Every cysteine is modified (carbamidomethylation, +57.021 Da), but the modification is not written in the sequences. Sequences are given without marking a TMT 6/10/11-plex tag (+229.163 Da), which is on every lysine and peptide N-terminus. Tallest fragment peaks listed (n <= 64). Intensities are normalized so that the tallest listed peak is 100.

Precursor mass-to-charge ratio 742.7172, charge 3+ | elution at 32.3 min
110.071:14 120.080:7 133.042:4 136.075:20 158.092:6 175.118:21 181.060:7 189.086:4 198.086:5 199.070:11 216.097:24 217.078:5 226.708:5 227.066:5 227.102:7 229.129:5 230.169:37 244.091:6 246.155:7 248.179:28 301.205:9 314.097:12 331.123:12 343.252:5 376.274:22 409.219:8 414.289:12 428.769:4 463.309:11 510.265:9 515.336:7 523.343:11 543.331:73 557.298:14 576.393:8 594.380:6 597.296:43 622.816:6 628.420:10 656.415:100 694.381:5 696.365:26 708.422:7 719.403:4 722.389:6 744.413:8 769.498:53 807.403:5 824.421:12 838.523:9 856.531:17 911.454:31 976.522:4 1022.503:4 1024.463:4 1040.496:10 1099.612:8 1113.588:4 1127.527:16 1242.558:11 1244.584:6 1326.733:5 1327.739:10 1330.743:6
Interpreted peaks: 175.118 (y1), 246.155 (y2), 409.219 (y3), 510.265 (y4), 597.296 (y5), 696.365 (y6), 824.421 (y7), 911.454 (y8), 1040.496 (y9), 1127.527 (y10), 1242.558 (y11), 301.205 (b1), 414.289 (b2), 543.331 (b3), 656.415 (b4), 769.498 (b5), 856.531 (b6), 1099.612 (b8), 158.092 (y1-NH3), 229.129 (y2-NH3), 807.403 (y7-NH3), 838.523 (b6-H2O), 515.336 (a3), 628.420 (a4), 189.086 (int. ST), 198.086 (int. SQ-H2O), 199.070 (int. SE-H2O), 216.097 (int. SQ), 217.078 (int. SE), 244.091 (int. QD), 331.123 (int. SQD), 136.075 (Y immonium), 230.169 (cleaved tag)
Peptide call: ALELLSQDSESQVSTYAR (0.99)
Mods: only the fixed ones
Chemical formula: C92[13C]4H157N24[15N]O35
Monoisotopic mass: 2225.1378 Da
Explained intensity: 72%
Neutral mass: 2225.130 Da

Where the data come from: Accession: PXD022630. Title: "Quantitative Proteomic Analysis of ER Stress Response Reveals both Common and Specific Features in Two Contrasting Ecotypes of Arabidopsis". The sample originates from Arabidopsis thaliana. Sample conditions: material: whole seedlings. Enzyme: trypsin. The instrument was Q Exactive, and the fragmentation method was HCD.